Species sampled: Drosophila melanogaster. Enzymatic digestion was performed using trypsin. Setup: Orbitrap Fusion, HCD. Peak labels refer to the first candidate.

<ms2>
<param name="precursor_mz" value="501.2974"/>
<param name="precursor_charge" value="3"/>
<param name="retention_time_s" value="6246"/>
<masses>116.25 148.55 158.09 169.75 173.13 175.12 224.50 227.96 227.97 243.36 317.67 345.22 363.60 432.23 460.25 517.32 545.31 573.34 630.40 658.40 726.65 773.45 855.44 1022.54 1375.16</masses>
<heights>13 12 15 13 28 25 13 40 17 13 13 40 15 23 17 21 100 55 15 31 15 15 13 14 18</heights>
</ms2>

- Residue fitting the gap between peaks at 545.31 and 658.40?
  The spacing of 113.09 matches leucine or isoleucine (L/I), whose residue mass is 113.08.

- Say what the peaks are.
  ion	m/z
y1-NH3	158.09
y1	175.12
y3	345.22
b2	432.23
y4	460.25
a3	517.32
b3	545.31
y5	573.34
a4	630.40
b4	658.40
y7	773.45

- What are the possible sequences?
  [TMT6plex]-DSLLATVLDAVR 0.99